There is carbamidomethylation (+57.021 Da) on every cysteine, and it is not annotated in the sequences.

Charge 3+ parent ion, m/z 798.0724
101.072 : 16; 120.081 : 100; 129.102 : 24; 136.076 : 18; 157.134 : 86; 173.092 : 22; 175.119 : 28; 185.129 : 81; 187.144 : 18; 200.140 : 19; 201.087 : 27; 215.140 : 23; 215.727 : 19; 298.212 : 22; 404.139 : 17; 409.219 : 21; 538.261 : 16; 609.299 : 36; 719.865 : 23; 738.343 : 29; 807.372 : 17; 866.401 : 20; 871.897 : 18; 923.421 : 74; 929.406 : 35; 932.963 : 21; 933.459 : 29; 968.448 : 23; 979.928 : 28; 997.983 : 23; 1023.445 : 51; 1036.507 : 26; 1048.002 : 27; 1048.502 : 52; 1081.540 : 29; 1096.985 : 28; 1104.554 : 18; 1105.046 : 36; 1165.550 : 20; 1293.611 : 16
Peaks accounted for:
| m/z | ion |
|---|---|
| 101.072 | immonium Q |
| 136.076 | immonium Y |
| 157.134 | a2 |
| 173.092 | int. EA-CO |
| 175.119 | y1 |
| 185.129 | b2 |
| 187.144 | int. LT-CO |
| 201.087 | int. EA |
| 215.140 | int. LT |
| 298.212 | b3 |
| 409.219 | y3 |
| 538.261 | y4 |
| 609.299 | y5 |
| 738.343 | y6 |
| 866.401 | y7 |
| 923.421 | y8 |
| 932.963 | y16 2+ |
| 933.459 | y16 2+ isotope |
| 1036.507 | y9 |
| 1048.002 | y18 2+ |
| 1048.502 | y18 2+ isotope |
| 1104.554 | y19 2+ |
| 1165.550 | y10 |
| 1293.611 | y11 |
Peptide: AILTESENKLQELGQEAEAYR, almost certain
Modifications: none; Calculated monoisotopic mass: 2391.1918 Da; Precursor error: +1.5 ppm; Intensity explained: 60%; Bond coverage: 13 of 20; Source protein: Golgin subfamily A member 4 (Golga4, Q91VW5); Protein positions: 566-586; Taxon: Mus musculus; Observed mass: 2391.195 Da; Residues the ladder does not order: A1-I2, T4-E5, S6-L10, A19-Y20

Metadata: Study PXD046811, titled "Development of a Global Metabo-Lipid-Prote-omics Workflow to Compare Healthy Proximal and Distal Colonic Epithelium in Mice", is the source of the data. Sample from Mus musculus. Proximal and distal colonic epithelium of healthy wild-type mice were compared using a combined metabolomics, lipidomics and proteomics workflow. Each colon region was sampled from four mice in three biopsies each. The proteomics data are label-free. Conditions of this sample: genotype: wild type; health: healthy. The protease here was trypsin. The mass spectrometer used was Q Exactive HF-X, with HCD as the fragmentation method.